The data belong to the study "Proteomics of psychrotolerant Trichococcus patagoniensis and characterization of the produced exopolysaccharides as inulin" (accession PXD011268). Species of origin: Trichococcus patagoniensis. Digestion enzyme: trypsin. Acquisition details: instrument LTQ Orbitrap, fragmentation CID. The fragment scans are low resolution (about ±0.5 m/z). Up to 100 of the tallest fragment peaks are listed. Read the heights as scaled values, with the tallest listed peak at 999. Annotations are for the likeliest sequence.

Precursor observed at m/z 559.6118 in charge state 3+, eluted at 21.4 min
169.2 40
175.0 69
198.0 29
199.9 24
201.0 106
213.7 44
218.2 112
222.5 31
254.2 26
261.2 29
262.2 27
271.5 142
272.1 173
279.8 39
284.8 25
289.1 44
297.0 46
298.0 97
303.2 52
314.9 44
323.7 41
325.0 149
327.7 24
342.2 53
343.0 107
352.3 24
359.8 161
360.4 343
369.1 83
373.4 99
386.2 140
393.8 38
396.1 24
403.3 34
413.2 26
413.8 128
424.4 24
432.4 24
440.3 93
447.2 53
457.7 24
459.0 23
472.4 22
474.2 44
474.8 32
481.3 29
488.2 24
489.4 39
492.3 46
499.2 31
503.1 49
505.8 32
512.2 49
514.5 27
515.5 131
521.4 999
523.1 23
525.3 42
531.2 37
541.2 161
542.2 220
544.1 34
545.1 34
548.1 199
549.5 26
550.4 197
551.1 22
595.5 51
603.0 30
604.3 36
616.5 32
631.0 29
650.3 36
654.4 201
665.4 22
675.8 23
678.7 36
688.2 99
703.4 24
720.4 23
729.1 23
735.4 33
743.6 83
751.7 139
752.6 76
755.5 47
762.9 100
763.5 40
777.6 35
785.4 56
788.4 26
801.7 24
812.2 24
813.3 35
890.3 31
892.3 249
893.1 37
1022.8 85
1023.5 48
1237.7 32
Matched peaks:
  303.2 y2+
  541.2 y4+
  654.4 y5+
  785.4 y6+
  457.7 y7++
  531.2 y8++
  521.4 y12+++
  488.2 b4+
  892.3 b7+
  512.2 b8++
  688.2 b11++
  751.7 b12++
  373.4 b6-H2O++
  440.3 y3+ or y10+++
ID: DSREQFEMLTHKR
P(correct): 99%
Molecular formula: C70H113N23O23S; Precursor error: +2.1 ppm; Share of listed intensity explained: 31%; Backbone bonds with an ion: 9 of 12; Taxon: Trichococcus patagoniensis